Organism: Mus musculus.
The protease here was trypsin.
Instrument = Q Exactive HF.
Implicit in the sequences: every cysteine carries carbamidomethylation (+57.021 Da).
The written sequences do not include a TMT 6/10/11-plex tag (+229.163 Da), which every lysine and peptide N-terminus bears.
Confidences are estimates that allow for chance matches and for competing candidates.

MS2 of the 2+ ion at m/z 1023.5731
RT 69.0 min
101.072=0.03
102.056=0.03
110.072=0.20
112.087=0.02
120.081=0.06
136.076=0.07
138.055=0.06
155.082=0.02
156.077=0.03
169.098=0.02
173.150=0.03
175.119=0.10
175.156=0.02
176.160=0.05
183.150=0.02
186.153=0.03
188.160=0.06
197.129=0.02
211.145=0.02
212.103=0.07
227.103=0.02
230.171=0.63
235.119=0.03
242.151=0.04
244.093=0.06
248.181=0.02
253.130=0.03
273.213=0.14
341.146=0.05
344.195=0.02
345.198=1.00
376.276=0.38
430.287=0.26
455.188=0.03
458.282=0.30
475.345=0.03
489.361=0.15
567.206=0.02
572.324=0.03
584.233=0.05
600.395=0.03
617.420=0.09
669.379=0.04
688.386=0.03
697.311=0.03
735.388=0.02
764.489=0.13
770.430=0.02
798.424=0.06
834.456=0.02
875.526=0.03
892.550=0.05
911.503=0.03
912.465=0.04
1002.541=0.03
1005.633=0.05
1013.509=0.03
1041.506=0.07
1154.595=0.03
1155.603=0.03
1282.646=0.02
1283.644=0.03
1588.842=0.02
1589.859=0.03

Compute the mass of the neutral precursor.
The expression (m/z − 1.00728) × 2 evaluates to 2045.132 Da.

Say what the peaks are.
101.072 imm(Q)
102.056 imm(E)
120.081 imm(F)
183.150 internal-IP-CO
211.145 internal-IP
212.103 internal-PN
230.171 cleaved tag
242.151 internal-LQ
244.093 internal-NE
341.146 internal-PNE
345.198 b1
376.276 y1
430.287 a2
455.188 internal-PNEN
458.282 b2
489.361 y2
584.233 internal-PNENE
600.395 y3-NH3
617.420 y3
669.379 b4
764.489 y4
770.430 a5
798.424 b5
875.526 y5-NH3
892.550 y5
912.465 b6
1005.633 y6
1013.509 a7
1041.506 b7
1154.595 b8
1155.603 b8 isotope
1282.646 b9
1283.644 b9 isotope

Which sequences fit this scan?
DIPNENELQFQIK
Est. probability: 99%

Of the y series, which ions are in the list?
y1, y2, y3, y4, y5 and y6.

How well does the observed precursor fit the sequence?
m/z calculated: 1023.5672. Resulting error: +5.7 ppm.

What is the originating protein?
AP-2 complex subunit beta (Ap2b1, Q9DBG3), residues 843 to 855.

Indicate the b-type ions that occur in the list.
b1, b2, b4, b5, b6, b7, b8 and b9.